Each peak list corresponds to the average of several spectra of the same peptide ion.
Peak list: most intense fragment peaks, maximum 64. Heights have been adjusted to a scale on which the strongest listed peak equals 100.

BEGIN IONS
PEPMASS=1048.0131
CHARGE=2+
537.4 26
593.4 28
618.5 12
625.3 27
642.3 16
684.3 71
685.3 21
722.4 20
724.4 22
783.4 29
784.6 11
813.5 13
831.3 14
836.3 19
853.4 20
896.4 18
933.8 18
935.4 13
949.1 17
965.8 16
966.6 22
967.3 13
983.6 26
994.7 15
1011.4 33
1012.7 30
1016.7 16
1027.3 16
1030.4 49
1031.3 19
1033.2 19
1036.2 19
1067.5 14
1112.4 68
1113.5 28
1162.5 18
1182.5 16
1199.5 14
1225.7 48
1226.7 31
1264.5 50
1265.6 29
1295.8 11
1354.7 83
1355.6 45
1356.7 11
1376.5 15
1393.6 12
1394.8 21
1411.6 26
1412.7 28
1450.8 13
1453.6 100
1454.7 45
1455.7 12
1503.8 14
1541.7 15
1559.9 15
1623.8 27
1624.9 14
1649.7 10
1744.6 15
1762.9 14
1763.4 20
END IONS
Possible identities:
1. NDNQGIVEITDLVFSSESK [0.99]
Matched intensity: 61%
Backbone bonds with an ion: 11 of 18
Protein match: MAP kinase kinase skh1/pek1 (skh1, Q9Y884)
Protein positions: 26-44
Taxon: Schizosaccharomyces pombe
Residues the ladder does not order: N1-D2, N3-Q4, G5-I6, S15-K19
Fragment assignments:
ion	m/z
y5+	537.4
b6-NH3+	625.3
b6+	642.3
y6+	684.3
y6+ isotope	685.3
b7-NH3+	724.4
y7+	783.4
y7+ isotope	784.6
b8-NH3+	853.4
y8+	896.4
y17++	933.8
b9+	983.6
y9+	1011.4
b10-NH3+	1067.5
y10+	1112.4
y10+ isotope	1113.5
b11-NH3+	1182.5
b11+	1199.5
y11+	1225.7
y11+ isotope	1226.7
y12+	1354.7
y12+ isotope	1355.6
b13-H2O+	1393.6
b13-NH3+	1394.8
b13+	1411.6
b13+ isotope	1412.7
y13+	1453.6
y13+ isotope	1454.7
b14-NH3+	1541.7
y15+	1623.8
y15+ isotope	1624.9

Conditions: This sample is of Schizosaccharomyces pombe origin. For these spectra the fragmentation method was CID. MS2 resolution: low (0.5 m/z tolerance).